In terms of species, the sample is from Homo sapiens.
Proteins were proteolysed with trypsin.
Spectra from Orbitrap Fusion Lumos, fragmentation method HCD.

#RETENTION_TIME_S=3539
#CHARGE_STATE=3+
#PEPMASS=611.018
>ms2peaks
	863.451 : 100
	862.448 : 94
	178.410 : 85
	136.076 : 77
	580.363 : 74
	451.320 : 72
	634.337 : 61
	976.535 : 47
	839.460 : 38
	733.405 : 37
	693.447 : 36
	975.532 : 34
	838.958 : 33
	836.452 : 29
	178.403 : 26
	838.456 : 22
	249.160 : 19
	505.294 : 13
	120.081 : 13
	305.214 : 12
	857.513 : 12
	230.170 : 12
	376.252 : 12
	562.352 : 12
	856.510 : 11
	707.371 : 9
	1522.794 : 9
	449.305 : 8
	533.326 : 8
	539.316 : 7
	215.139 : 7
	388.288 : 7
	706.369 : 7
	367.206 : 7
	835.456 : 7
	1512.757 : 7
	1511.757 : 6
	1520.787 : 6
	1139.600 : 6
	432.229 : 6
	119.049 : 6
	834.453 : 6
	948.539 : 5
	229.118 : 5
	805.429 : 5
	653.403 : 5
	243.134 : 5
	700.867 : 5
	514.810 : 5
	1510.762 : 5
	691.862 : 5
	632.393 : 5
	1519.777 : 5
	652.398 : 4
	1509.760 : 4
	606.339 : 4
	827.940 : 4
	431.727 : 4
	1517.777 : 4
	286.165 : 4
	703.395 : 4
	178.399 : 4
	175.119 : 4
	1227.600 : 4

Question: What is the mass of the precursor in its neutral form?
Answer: Evaluating 3 × (m/z − 1.00728) gives 1830.032 Da.

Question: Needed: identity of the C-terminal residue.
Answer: Lysine [K].

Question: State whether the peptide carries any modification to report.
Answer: Yes. Modification entry: a TMTpro tag on the N-terminus and a TMTpro tag on K10.

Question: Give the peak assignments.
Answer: immonium Y = 136.08, int EL-CO = 215.14, int EV = 229.12, int EL = 243.13, whole tag = 305.21, b1 = 376.25, y1 = 451.32, b2 = 505.29, y2-H2O = 562.35, y2 = 580.36, a3 = 606.34, b3 = 634.34, y3 = 693.45, b4 = 733.41, a5 = 834.45, y4 = 856.51, y4 13C = 857.51, b5 = 862.45, b5 13C = 863.45, b6 = 975.53

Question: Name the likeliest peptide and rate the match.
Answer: (+304.21)-AEEVELYLEK(+304.21), probability 99%